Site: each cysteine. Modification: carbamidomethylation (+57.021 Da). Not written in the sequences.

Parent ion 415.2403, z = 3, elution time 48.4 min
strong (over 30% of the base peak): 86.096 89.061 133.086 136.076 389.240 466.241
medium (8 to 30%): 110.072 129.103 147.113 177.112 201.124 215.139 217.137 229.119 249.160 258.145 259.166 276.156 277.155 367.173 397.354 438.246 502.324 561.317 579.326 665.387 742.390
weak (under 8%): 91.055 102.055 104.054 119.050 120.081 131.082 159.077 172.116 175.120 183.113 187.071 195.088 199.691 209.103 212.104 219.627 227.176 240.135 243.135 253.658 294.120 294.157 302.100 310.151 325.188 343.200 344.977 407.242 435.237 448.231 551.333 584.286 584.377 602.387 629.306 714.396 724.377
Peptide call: TAHGVLYLLEK
Est. probability: 0.99
Next best: none found
Elemental formula: C58H94N14O16; Calculated monoisotopic mass: 1242.6972 Da; Error: +1.5 ppm; Share of listed intensity explained: 65%; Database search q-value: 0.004; Precursor neutral mass: 1242.699 Da; Order not fixed by the main ion series: T1-H3
Ions assigned: 86.096 (imm. L/I), 102.055 (imm. E), 110.072 (imm. H), 129.103 (y_1-H2O), 136.076 (imm. Y), 147.113 (y_1), 195.088 (HG internal), 209.103 (AH internal), 215.139 (LE-CO internal), 227.176 (LL internal), 243.135 (LE internal), 249.160 (LY-CO internal), 258.145 (y_2-H2O), 276.156 (y_2), 277.155 (LY internal), 294.157 (HGV internal), 310.151 (b_3), 367.173 (b_4), 389.240 (y_3), 407.242 (HGVL internal), 438.246 (a_5), 448.231 (b_5-H2O), 466.241 (b_5), 502.324 (y_4), 551.333 (a_6), 561.317 (b_6-H2O), 579.326 (b_6), 665.387 (y_5), 714.396 (a_7), 724.377 (b_7-H2O), 742.390 (b_7)

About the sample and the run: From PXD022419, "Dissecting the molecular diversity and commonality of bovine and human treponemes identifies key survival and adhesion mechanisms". The sample: organism: Treponema phagedenis; material: cell pellet. Proteins were digested with trypsin. The experiment used Q Exactive as its mass spectrometer.